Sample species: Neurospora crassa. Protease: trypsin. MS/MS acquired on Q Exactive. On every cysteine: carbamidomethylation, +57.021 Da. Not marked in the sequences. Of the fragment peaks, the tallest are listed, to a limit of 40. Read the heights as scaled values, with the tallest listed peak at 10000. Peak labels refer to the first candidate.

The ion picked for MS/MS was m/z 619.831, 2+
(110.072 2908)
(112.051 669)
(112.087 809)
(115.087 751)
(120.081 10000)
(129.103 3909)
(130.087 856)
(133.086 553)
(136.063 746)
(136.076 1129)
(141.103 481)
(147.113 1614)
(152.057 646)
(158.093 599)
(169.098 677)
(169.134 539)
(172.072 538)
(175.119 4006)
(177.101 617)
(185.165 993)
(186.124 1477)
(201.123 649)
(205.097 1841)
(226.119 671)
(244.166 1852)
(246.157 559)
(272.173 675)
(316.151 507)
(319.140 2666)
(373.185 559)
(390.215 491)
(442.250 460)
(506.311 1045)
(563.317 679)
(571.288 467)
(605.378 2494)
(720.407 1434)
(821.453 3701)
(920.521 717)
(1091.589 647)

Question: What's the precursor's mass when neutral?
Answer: It is 1237.647 Da, since (m/z − 1.00728) × 2 gives that value.

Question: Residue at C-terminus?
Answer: The residue is arginine (R).

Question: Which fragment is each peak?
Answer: 175.119 y1 | 246.157 y2 | 506.311 y4 | 605.378 y5 | 720.407 y6 | 821.453 y7 | 920.521 y8 | 1091.589 y10 | 205.097 b2 | 319.140 b3 | 158.093 y1-NH3 | 177.101 a2 | 172.072 internal GN | 201.123 internal VT | 316.151 internal VTD | 112.087 imm(R-NH3) | 120.081 imm(F)

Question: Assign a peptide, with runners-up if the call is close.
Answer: FGNVTDVFLAR - 99%

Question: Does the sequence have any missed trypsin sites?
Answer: No missed cleavages.

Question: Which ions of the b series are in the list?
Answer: b2 and b3.

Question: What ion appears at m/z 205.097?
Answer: At m/z 205.097 the ion is b2, which denotes the first 2 residues (FG), charge 1+.